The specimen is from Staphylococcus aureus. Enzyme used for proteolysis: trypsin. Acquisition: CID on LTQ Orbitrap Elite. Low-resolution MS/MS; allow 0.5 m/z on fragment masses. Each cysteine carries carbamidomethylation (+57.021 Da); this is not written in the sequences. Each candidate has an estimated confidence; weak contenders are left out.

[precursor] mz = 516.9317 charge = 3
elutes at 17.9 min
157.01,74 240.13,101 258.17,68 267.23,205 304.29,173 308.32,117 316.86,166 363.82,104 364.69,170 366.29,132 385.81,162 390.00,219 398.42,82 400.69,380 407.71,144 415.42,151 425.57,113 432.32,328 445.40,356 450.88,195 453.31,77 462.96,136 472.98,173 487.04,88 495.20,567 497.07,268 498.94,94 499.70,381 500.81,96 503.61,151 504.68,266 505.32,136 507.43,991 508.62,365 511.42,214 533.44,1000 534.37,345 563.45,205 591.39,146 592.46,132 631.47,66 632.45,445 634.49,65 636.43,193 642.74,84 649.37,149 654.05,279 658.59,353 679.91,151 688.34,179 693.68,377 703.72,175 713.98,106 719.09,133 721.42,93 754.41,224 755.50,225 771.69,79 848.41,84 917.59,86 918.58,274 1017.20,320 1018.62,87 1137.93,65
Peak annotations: 533.44 y4 | 632.45 y5 | 499.70 b8-H2O++ | 400.69 y9+++ | 693.68 y11++ | 534.37 y4 M+1 | 432.32 y3 | 754.41 b6 | 267.23 y4++ | 688.34 b11++ | 304.29 y2 | 316.86 y5++ | 462.96 y11+++ or y7-H2O++ | 917.59 b7 | 398.42 y6++ | 157.01 y1-H2O | 258.17 y4-H2O++
Proposed peptide: YADRTFYVTKER
ID confidence: 0.99
Chemical formula: C70H105N19O21 | Mass error: +0.0 ppm | Share of listed intensity explained: 34% | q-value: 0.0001 | Stretches of unproven order: A2-D3, R4-F6